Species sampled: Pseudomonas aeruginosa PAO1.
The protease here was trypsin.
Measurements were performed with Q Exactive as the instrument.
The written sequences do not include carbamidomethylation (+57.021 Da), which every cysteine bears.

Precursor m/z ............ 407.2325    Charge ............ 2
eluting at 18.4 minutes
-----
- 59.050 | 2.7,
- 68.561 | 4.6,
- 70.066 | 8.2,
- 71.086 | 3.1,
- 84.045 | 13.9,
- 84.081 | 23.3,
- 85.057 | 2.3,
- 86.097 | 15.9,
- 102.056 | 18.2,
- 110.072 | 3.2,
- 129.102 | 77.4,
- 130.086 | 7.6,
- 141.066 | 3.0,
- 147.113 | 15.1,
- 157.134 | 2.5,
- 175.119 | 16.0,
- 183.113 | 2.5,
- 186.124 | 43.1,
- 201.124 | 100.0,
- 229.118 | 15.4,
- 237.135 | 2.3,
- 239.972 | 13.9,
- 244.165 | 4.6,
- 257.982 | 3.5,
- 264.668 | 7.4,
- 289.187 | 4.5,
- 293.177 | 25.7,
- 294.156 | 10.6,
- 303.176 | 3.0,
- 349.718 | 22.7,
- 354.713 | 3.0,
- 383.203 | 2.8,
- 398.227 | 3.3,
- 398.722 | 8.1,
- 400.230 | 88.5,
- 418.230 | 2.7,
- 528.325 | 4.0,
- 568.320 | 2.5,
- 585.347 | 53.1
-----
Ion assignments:
175.119 y1 +R
303.176 y2 +Q
400.230 y3 +P
528.325 y4 +K
264.668 y4^2
585.347 y5 +G
293.177 y5^2
349.718 y6^2 +L
229.118 b2 +DL
383.203 y3-17
568.320 y5-17
201.124 a2
398.227 prec-18^2
398.722 prec-17^2
186.124 int(GK)
70.066 imm. P
84.045 imm. Q-17
84.081 imm. K-17
86.097 imm. L/I
Peptide call: DLGKPQR 0.99
Theoretical neutral mass: 812.4505 Da | Backbone bonds with an ion: 6 of 6 | From protein: DNA-directed RNA polymerase subunit beta' (rpoC, Q9HWC9) | Position in protein: 1374-1380 | Order not shown by the fragments: none